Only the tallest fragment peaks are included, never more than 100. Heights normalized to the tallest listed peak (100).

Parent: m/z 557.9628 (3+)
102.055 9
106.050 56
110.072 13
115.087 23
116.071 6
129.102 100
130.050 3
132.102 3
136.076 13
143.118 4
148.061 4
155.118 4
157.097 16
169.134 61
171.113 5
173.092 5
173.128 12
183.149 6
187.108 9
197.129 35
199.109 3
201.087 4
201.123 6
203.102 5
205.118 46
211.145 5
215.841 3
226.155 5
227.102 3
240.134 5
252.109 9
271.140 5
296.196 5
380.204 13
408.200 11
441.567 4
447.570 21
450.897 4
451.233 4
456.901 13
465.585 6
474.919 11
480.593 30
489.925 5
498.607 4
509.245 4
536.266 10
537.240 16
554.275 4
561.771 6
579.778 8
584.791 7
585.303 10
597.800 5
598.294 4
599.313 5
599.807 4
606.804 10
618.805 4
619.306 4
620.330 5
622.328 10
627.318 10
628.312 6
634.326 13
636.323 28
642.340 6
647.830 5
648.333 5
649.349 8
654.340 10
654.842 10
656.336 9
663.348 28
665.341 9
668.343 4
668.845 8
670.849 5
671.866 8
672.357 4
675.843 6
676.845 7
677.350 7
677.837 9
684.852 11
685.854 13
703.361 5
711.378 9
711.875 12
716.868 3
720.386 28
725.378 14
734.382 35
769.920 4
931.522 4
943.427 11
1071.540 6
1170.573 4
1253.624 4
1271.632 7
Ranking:
1. GVNHEKYDKSLPVVS: 99%
Modified residues: none; Monoisotopic mass: 1670.8628 Da; Precursor error: +2.3 ppm; Bonds covered: 12 of 14; Protein match: Glyceraldehyde-3-phosphate dehydrogenase (D7RF66); Protein positions: 132-146
Peak labels:
129.102  a2
169.134  PV-CO internal
106.050  y1
205.118  y2
734.382  b13 2+
197.129  PV internal
636.323  b11 2+
157.097  b2
537.240  b5
725.378  b13-H2O 2+
136.076  imm(Y)
110.072  imm(H)
380.204  a4
173.128  SL-CO internal
943.427  b8
684.852  b12 2+
408.200  b4
627.318  b11-H2O 2+
536.266  b9 2+
665.341  b6
187.108  y2-H2O
102.055  imm(E)
252.109  NH internal
579.778  b10 2+
1271.632  b11
675.843  b12-H2O 2+
183.149  LP-CO internal
201.123  SL internal
296.196  PVV internal
271.140  b3
211.145  LP internal
509.245  a5
1253.624  b11-H2O

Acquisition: Sample from Siniperca chuatsi. Sample details: material: fermented fish (Chouguiyu); treatment: spontaneous fermentation; time: 8 days fermentation; extract: peptide extract (0.01 M HCl, ethanol deproteinised). Protease treatment was omitted before the peptides were measured. Measured on Q Exactive HF (HCD).